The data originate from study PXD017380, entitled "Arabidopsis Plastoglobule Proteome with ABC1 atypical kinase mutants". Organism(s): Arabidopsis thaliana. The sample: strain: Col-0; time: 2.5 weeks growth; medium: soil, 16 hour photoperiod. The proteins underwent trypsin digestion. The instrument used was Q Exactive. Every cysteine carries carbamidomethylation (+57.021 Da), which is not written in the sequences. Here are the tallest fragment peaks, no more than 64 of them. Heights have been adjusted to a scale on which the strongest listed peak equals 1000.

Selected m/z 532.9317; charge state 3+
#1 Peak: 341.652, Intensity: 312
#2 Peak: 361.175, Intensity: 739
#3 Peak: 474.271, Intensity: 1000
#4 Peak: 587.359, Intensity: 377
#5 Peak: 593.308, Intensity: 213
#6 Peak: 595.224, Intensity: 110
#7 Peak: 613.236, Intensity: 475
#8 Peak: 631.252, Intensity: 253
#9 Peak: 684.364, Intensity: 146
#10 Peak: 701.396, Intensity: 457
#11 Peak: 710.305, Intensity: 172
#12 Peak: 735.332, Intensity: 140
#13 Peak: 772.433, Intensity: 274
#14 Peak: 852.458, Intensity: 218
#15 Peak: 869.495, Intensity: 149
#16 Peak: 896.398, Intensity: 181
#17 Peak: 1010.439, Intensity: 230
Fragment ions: 474.27 y4, 587.36 y5 +L, 701.40 y6 +N, 772.43 y7 +A, 869.50 y8 +P, 631.25 b5, 896.40 b8 +PPA, 1010.44 b9 +N, 684.36 y6-NH3, 852.46 y8-NH3, 613.24 b5-H2O, 710.31 b6-H2O
Ranked matches:
1) EYNHSPPANLLEGR (90%)
PTMs: none
Chemical formula: C69H105N21O23
Precursor mass error: +2.5 ppm
Intensity explained: 72%
Observed mass: 1595.773 Da
Order not fixed by the main ion series: E1-S5, L11-R14